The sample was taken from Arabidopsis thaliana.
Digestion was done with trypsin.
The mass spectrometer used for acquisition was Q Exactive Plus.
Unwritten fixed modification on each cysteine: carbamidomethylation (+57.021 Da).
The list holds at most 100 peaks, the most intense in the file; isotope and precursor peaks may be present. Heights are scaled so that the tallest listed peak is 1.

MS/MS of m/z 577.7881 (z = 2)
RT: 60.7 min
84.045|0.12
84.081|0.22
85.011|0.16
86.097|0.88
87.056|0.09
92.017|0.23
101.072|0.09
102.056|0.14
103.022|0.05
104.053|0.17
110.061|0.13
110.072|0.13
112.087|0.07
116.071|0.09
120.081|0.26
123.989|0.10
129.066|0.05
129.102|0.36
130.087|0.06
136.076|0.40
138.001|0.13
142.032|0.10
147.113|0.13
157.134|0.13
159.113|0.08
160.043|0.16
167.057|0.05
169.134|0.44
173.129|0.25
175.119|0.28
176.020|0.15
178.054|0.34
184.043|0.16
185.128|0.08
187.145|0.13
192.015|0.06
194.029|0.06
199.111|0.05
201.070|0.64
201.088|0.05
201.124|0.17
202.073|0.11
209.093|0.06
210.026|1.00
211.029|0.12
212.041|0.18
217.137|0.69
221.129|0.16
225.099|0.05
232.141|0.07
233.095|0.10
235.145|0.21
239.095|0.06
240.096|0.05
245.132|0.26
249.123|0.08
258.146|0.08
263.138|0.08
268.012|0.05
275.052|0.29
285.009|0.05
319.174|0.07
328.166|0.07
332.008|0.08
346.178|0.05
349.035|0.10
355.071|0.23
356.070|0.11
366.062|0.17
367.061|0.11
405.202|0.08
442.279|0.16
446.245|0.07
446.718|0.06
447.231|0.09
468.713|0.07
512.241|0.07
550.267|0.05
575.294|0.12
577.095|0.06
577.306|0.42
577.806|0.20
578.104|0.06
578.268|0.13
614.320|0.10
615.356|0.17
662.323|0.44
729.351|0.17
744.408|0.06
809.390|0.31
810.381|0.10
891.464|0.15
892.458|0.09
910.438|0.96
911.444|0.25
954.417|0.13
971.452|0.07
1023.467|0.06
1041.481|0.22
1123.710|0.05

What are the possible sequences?
#1 IMTFSQQGSR (very likely)

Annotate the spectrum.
[(84.045, "Q-NH3 immonium"), (86.097, "L/I immonium"), (101.072, "Q immonium"), (104.053, "M immonium"), (112.087, "R-NH3 immonium"), (120.081, "F immonium"), (175.119, "y1"), (217.137, "a2"), (245.132, "b2"), (319.174, "y3"), (328.166, "b3-H2O"), (346.178, "b3"), (405.202, "y7++"), (446.718, "y8-H2O++"), (447.231, "y4"), (512.241, "y9-H2O++"), (575.294, "y5"), (662.323, "y6"), (809.390, "y7"), (910.438, "y8"), (911.444, "y8 isotope"), (1023.467, "y9-H2O"), (1041.481, "y9")]